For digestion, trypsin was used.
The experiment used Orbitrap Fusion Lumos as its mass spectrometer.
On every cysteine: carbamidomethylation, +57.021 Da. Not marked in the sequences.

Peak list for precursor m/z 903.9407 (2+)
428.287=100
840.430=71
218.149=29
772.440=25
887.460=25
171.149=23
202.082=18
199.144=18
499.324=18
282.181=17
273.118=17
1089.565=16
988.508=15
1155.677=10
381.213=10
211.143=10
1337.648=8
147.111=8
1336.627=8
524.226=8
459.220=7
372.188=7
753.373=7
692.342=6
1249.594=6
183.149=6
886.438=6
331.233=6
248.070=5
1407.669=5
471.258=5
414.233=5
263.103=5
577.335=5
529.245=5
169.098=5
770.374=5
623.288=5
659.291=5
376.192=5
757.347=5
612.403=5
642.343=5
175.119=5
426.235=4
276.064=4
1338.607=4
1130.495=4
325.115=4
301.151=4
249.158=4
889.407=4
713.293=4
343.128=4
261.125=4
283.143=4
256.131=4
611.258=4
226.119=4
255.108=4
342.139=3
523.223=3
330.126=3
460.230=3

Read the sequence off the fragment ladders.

The precursor is at m/z 903.9407, its charge is 2+, and its neutral mass is 1805.867 Da.

y fragments, read from the C-terminus, starting with one water and one proton (19.018):
y1 147.111: +128.093 = K
y2 218.149: +71.038 = A
y3 331.233: +113.084 = L/I
y4 428.287: +97.054 = P
y5 499.324: +71.037 = A
y6 612.403: +113.079 = L/I
y7 772.440: +160.037 = C(+57.02)
y8 887.460: +115.020 = tentatively D
y9 988.508: +101.048 = T
y10 1089.565: +101.057 = T
y11 1249.594: +160.029 = C(+57.02)
y12 1336.627: +87.033 = S
y13 1407.669: +71.042 = A
Gap between the last y ion and the whole peptide (MH+): 399.21 = a gap, not read here

b series, reading in from the N-terminus, initial value a proton (1.007):
b2 199.144: +198.137 = tentatively V + V
b? 471.258: +272.114 = a gap, not read here

Joining the ladders at b 199.144 and y 1407.669: 201.07 = a gap consistent with N + S

Putting the steps together: [198.137 Da][201.07 Da]ASCTT[115.020 Da]CLAPLAK. This is not a full sequence. L stands for leucine or isoleucine, which have the same mass.

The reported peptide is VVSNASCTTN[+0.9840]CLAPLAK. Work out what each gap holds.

198.137 Da is VV, whose residues add up to 198.137.
201.07 Da is SN, whose residues add up to 201.075.
115.020 Da is N[+0.9840], whose residues add up to 115.027.
Whole peptide: calculated 1805.865 Da, measured 1805.867.

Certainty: confident, 99%
Assigned peaks: y1 at 147.111 | internal AP at 169.098 | a2 at 171.149 | internal PL-28 at 183.149 | b2 at 199.144 | internal SN at 202.082 | internal PL at 211.143 | y2 at 218.149 | internal SC at 248.070 | internal SNA-18 at 255.108 | internal SNA at 273.118 | internal N[+0.9840]C at 276.064 | internal LAP at 282.181 | internal VSN-18 at 283.143 | internal VSN at 301.151 | y3 at 331.233 | internal VSNA at 372.188 | y4 at 428.287 | b5 at 471.258 | y5 at 499.324 | y6 at 612.403 | y7 at 772.440 | y8 at 887.460 | y9 at 988.508 | y10 at 1089.565 | y11 at 1249.594 | y12 at 1336.627 | y13 at 1407.669